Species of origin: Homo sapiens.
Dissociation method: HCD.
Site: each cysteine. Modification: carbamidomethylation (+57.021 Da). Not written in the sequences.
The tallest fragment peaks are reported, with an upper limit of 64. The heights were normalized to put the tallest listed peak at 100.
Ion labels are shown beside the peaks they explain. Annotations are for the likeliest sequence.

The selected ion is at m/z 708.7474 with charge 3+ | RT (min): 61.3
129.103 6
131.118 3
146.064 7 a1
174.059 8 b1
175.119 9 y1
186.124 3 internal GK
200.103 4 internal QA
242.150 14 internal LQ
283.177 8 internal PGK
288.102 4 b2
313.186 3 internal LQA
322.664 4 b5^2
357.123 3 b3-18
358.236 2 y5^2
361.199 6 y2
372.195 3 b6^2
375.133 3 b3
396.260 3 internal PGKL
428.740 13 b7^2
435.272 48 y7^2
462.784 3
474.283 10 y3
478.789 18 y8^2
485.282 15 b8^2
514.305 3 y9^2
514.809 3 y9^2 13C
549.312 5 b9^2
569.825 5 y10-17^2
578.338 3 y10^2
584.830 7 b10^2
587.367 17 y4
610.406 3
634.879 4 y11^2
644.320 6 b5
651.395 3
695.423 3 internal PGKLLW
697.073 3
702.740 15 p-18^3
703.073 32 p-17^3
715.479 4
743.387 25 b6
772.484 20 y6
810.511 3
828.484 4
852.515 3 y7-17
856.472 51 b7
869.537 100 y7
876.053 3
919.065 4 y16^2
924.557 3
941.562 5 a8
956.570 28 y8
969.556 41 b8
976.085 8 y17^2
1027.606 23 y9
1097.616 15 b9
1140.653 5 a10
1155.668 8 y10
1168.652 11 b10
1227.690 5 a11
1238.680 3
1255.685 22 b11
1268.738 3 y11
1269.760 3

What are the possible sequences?
[Acetyl]-MNSLRVILQASPGKLLWR
Estimated confidence: 0.99

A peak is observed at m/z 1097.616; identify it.
The peak at m/z 1097.616 is b9: the first 9 residues (MNSLRVILQ), charge 1+.

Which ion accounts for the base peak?
It is y7 at m/z 869.537: the last 7 residues (PGKLLWR), charge 1+.

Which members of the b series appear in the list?
b1, b2, b3, b5, b6, b7, b8, b9, b10 and b11.

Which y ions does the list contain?
y1, y2, y3, y4, y5, y6, y7, y8, y9, y10, y11, y16 and y17.